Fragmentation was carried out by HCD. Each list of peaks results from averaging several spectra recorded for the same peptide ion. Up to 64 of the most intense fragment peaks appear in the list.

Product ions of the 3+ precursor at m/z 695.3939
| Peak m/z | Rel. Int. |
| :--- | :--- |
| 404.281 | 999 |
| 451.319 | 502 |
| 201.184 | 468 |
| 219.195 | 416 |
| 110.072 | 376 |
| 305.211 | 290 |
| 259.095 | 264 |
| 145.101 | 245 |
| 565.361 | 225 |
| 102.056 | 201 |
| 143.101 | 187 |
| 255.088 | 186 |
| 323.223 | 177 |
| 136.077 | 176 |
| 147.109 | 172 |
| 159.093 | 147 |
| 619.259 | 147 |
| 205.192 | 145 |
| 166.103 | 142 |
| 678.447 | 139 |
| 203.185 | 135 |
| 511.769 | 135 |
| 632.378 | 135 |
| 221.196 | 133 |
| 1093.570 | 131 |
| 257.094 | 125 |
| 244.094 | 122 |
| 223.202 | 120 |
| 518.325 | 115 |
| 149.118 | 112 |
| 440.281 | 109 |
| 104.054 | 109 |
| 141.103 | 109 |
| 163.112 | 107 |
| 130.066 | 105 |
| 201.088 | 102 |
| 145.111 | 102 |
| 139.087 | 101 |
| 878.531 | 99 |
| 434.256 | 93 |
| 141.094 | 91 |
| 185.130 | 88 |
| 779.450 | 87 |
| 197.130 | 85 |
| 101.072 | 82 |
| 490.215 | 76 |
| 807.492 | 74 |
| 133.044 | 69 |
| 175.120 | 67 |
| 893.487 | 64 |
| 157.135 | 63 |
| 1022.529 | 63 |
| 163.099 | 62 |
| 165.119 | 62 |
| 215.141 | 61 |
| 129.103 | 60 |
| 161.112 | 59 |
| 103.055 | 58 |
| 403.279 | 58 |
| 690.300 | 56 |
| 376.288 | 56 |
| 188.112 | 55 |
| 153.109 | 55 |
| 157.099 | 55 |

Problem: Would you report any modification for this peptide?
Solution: Yes. Present: an iTRAQ 8-plex tag on the N-terminus and an iTRAQ 8-plex tag on K13.

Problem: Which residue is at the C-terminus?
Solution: K (lysine).

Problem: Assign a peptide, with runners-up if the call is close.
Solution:
1. (+304.21)-VPMFNEALAELNK(+304.21) [99%]

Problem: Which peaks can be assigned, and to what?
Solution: 102.056 = imm E, 104.054 = imm M, 305.211 = cleaved tag, 376.288 = a_1, 404.281 = b_1, 451.319 = y_1, 490.215 = internal-PMFN, 565.361 = y_2, 619.259 = internal-PMFNE, 632.378 = b_3, 678.447 = y_3, 690.300 = internal-PMFNEA, 779.450 = b_4, 807.492 = y_4, 878.531 = y_5, 893.487 = b_5, 1022.529 = b_6, 1093.570 = b_7

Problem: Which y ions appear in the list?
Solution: y1, y2, y3, y4 and y5.